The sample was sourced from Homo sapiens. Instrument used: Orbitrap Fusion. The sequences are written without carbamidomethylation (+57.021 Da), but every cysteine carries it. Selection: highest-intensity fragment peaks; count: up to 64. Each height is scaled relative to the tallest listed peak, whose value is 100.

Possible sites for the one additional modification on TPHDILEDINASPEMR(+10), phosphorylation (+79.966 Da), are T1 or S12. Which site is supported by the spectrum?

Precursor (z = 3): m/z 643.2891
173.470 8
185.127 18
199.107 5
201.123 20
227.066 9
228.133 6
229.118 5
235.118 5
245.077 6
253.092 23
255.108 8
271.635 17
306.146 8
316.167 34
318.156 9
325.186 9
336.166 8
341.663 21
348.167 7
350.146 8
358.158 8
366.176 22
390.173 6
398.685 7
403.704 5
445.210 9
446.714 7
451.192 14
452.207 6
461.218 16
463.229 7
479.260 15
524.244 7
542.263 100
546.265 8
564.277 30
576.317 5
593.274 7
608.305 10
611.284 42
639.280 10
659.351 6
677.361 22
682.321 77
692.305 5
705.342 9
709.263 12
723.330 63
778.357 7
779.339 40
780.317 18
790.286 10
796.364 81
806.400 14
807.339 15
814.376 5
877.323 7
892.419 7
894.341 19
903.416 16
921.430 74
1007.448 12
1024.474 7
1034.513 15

Take b5 at 564.277, b6 at 677.361 and b8 at 921.430: this evidence fits S12 and not T1. The modification is located at S12, i.e. TPHDILEDINAS(ph)PEMR(+10).

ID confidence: 99%
Fragment annotation:
  185.127 y1
  316.167 y2
  445.210 y3
  542.263 y4
  271.635 y4^2
  709.263 y5
  894.341 y7
  199.107 b2
  336.166 b3
  451.192 b4
  564.277 b5
  677.361 b6
  806.400 b7
  403.704 b7^2
  921.430 b8
  461.218 b8^2
  1034.513 b9
  524.244 y4-H2O
  611.284 y5-H3PO4
  306.146 y5-H3PO4^2
  682.321 y6-H3PO4
  341.663 y6-H3PO4^2
  796.364 y7-H3PO4
  398.685 y7-H3PO4^2
  1024.474 y9-H3PO4
  318.156 b3-H2O
  546.265 b5-H2O
  659.351 b6-H2O
  903.416 b8-H2O
  201.123 internal-DI-CO
  227.066 internal-ED-H2O
  228.133 internal-IN
  229.118 internal-DI
  235.118 internal-PH
  245.077 internal-ED
  253.092 internal-HD
  350.146 internal-PHD
  358.158 internal-LED
  366.176 internal-HDI
  463.229 internal-PHDI
  479.260 internal-HDIL
  576.317 internal-PHDIL